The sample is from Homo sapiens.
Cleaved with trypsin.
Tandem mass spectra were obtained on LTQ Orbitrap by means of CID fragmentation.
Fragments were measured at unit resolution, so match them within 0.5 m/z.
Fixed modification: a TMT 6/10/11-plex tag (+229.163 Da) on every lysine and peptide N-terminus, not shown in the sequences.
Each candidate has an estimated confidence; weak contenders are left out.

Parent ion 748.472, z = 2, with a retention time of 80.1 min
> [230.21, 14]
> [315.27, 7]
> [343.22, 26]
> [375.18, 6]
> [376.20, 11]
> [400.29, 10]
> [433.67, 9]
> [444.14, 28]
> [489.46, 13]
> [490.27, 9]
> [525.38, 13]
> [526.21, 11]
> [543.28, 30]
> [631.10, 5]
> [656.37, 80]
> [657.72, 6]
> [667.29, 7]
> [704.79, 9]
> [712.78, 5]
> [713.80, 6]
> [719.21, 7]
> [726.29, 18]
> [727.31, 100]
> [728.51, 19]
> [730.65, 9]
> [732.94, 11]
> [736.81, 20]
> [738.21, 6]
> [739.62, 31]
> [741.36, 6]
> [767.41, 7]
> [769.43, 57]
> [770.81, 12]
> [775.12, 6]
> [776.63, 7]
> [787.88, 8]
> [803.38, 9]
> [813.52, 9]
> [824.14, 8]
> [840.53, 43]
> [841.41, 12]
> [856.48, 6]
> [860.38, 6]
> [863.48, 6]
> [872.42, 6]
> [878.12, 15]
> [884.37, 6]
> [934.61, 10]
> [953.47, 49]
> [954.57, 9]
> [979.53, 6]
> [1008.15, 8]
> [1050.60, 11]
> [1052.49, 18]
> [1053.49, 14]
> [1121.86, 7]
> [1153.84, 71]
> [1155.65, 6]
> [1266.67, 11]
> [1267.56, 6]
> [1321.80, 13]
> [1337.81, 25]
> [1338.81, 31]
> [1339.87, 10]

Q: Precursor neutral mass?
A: The m/z less the proton mass (1.00728), all multiplied by 2, is 1494.929 Da.

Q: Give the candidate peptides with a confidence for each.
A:
1) LTVLLPLAAAER (confidence 0.99)

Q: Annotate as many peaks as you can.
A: {"y3": 375.18, "y7": 727.31, "y8": 840.53, "y9": 953.47, "y10": 1052.49, "y11": 1153.84, "b1": 343.22, "b2": 444.14, "b3": 543.28, "b4": 656.37, "b5": 769.43, "b7": 979.53, "b8": 1050.60, "b9": 1121.86, "b11": 1321.80, "b3-H2O": 525.38, "a1": 315.27, "a5": 741.36, "precursor-H2O++": 739.62, "y7 isotope": 728.51, "y8 isotope": 841.41, "y9 isotope": 954.57, "y10 isotope": 1053.49}

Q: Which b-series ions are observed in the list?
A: b1, b2, b3, b4, b5, b7, b8, b9 and b11.

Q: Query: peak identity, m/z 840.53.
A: m/z 840.53 = y8; the last 8 residues (LPLAAAER), charge 1+.